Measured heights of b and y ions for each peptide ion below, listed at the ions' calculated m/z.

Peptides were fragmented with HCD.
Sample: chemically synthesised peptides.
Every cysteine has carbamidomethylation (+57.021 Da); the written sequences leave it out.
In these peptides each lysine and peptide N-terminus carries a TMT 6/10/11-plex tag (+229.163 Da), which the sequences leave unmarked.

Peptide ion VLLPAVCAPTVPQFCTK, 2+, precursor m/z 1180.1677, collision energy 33
329.239 : 37 = b1
376.276 : 9 = y1
442.323 : 80 = b2
477.323 : 6 = y2
555.407 : 100 = b3
637.354 : 7 = y3
652.460 : 2 = b4
723.497 : 10 = b5
784.422 : 5 = y4
822.565 : 9 = b6
902.968 : 1 = y14++
982.596 : 5 = b7
1009.534 : 41 = y6
1053.633 : 6 = b8
1108.602 : 2 = y7
1251.733 : 1 = b10
1306.703 : 10 = y9
1350.802 : 2 = b11
1377.740 : 2 = y10
1537.770 : 2 = y11
1804.929 : 2 = y14

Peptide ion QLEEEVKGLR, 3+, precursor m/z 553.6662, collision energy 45
175.119 : 100 = y1
288.203 : 5 = y2
345.224 : 12 = y3
358.229 : 71 = b1
401.279 : 16 = y5++
465.800 : 5 = y6++
471.313 : 35 = b2
530.322 : 6 = y7++
600.355 : 37 = b3
651.385 : 9 = y9++
657.887 : 7 = b7++
686.398 : 11 = b8++
729.398 : 21 = b4
742.940 : 6 = b9++
858.441 : 27 = b5
930.593 : 8 = y6
957.509 : 12 = b6
1059.636 : 7 = y7
1188.679 : 10 = y8
1301.763 : 15 = y9

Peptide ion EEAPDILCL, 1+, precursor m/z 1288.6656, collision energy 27
292.133 : 2 = y2
359.213 : 11 = b1
488.255 : 39 = b2
559.292 : 89 = b3
656.345 : 5 = b4
730.380 : 32 = y6
771.372 : 100 = b5
801.417 : 8 = y7
884.456 : 70 = b6
930.460 : 2 = y8
997.540 : 89 = b7
1157.571 : 39 = b8

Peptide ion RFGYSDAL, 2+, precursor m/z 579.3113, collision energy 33
132.102 : 5 = y1
203.139 : 5 = y2
377.216 : 1 = b4++
386.271 : 2 = b1
420.732 : 2 = b5++
478.245 : 100 = b6++
513.764 : 16 = b7++
955.484 : 4 = b6
1026.521 : 1 = b7

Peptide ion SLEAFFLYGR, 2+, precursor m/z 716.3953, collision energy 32
175.119 : 86 = y1
232.140 : 24 = y2
317.202 : 75 = b1
395.204 : 23 = y3
430.286 : 36 = b2
508.288 : 19 = y4
559.329 : 76 = b3
630.366 : 100 = b4
655.356 : 21 = y5